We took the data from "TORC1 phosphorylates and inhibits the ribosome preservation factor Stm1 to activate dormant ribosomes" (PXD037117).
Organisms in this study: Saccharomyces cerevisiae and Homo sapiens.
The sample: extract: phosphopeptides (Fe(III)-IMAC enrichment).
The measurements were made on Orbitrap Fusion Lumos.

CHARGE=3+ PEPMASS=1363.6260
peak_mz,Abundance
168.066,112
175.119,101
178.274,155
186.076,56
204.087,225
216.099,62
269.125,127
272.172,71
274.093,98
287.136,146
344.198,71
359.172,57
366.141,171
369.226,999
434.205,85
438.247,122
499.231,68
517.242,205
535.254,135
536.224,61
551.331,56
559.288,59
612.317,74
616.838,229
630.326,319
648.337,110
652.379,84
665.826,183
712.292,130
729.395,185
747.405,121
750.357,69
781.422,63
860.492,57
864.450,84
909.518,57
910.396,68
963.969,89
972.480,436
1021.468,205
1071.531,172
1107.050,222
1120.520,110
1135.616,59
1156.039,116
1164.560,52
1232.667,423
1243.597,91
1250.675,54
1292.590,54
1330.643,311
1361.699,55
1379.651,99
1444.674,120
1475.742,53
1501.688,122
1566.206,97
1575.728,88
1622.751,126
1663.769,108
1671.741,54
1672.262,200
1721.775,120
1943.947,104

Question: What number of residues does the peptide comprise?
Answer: 38 amino acid residues.

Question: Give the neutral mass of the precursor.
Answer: 4087.856 Da, i.e. (m/z − 1.00728) × 3.

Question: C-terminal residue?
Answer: R = arginine.

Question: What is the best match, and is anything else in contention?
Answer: ASQFTIVLEDEGSQGTDAPTPGNAENEPPEKETLS(+79.97)PPR
Conf.: secure, 99%

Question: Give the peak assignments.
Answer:
m/z 175.12: y1
m/z 272.17: y2
m/z 369.23: y3
m/z 536.22: y4
m/z 750.36: y6
m/z 1330.64: y11
m/z 665.83: y11^2
m/z 1021.47: y18^2
m/z 1120.52: y20^2
m/z 1156.04: y21^2
m/z 1292.59: y24^2
m/z 1671.74: y31^2
m/z 287.14: b3
m/z 434.21: b4
m/z 535.25: b5
m/z 648.34: b6
m/z 747.41: b7
m/z 860.49: b8
m/z 438.25: y4-H3PO4
m/z 551.33: y5-H3PO4
m/z 652.38: y6-H3PO4
m/z 781.42: y7-H3PO4
m/z 909.52: y8-H3PO4
m/z 1135.62: y10-H3PO4
m/z 1232.67: y11-H3PO4
m/z 616.84: y11-H3PO4^2
m/z 1361.70: y12-H3PO4
m/z 1475.74: y13-H3PO4
m/z 1943.95: y18-H3PO4
m/z 1071.53: y20-H3PO4^2
m/z 1107.05: y21-H3PO4^2
m/z 1164.56: y22-H3PO4^2
m/z 1243.60: y24-H3PO4^2
m/z 1379.65: y27-H3PO4^2
m/z 1501.69: y29-H3PO4^2
m/z 1566.21: y30-H3PO4^2
m/z 1622.75: y31-H3PO4^2
m/z 269.13: b3-H2O
m/z 517.24: b5-H2O
m/z 630.33: b6-H2O
m/z 729.40: b7-H2O
m/z 216.10: int. SQ
m/z 1672.26: y31^2 13C

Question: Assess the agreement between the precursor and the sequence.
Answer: We calculate m/z 1363.6251, so the error is +0.6 ppm.

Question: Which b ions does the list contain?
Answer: b3, b4, b5, b6, b7 and b8.

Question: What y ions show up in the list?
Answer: y1, y2, y3, y4, y6, y11, y18, y20, y21, y24 and y31.